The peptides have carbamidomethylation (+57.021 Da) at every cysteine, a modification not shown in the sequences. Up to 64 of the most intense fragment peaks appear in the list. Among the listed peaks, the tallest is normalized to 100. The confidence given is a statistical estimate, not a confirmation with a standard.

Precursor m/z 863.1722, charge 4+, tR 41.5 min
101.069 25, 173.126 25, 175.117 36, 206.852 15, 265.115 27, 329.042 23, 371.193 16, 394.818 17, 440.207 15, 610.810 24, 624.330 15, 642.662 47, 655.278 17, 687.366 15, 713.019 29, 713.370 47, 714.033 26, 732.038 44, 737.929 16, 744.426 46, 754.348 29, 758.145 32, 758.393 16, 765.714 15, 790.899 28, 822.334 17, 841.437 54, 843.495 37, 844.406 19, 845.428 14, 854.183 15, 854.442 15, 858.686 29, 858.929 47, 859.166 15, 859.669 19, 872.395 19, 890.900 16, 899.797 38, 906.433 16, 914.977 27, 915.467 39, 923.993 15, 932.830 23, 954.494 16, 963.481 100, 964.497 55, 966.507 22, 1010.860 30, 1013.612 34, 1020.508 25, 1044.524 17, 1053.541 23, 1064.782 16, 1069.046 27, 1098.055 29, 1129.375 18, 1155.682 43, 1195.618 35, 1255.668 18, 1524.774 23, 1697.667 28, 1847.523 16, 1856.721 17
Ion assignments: 101.069 is Imm-Q, 175.117 is y1, 265.115 is a2, 642.662 is y15(3+), 655.278 is b5, 713.019 is y17(3+), 732.038 is y18(3+), 754.348 is b6, 765.714 is y19(3+), 790.899 is y12(2+), 841.437 is y13(2+), 858.686 is prec-NH3(4+), 858.929 is prec-NH3(4+)+i, 899.797 is b24(3+), 906.433 is y14-NH3(2+), 914.977 is y14(2+), 954.494 is y15-H2O(2+), 963.481 is y15(2+), 966.507 is b8, 1020.508 is y16(2+), 1053.541 is b9, 1069.046 is y17(2+)
Likeliest peptide: EYQPHVIVSTTGPNPFTTLTDRELEEYRR isolated at M+1
How sure: 75%
Lower-ranked matches: EYQPHVIVSTTGPN[+0.9840]PFTTLTDRELEEYRR (15%)
Protein match: Alpha-adducin (ADD1, P35611) | Position in protein: 549-577 | Neutral mass: 3448.660 Da (M+1 peak)

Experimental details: Sample from Homo sapiens. Enzymatic digestion was performed using trypsin. Fragmentation mode: HCD.